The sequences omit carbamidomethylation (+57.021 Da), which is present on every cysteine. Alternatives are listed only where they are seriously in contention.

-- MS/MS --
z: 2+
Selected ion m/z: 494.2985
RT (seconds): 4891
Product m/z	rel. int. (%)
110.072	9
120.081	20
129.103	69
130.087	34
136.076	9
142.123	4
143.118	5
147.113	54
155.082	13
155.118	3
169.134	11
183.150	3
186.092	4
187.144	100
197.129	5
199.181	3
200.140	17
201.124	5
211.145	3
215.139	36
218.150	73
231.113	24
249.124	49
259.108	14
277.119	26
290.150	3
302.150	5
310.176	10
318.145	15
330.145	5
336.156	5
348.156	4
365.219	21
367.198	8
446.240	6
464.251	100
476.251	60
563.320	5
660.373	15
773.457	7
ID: TLLPVPGYK (high, 99%)
Formula: C48H78N10O12; Precursor mass error: +2.4 ppm; Share of listed intensity explained: 57%; Bond coverage: 7 of 8; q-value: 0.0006; Taxon: Mus musculus; Stretches of unproven order: T1-L2
Labelled peaks:
129.103: y1-H2O
130.087: y1-NH3
136.076: imm Y
147.113: y1
155.082: int PG
183.150: int LP-CO
187.144: a2
197.129: b2-H2O
211.145: int LP
215.139: b2
310.176: y2
318.145: int PGY
367.198: y3
446.240: y4-H2O
464.251: y4
563.320: y5
660.373: y6
773.457: y7

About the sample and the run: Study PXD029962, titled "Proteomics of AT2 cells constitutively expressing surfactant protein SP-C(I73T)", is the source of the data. The sample analysed here came from Mus musculus. The sample was digested using trypsin. Mass spectrometer: Q Exactive HF. Fragmentation method: HCD.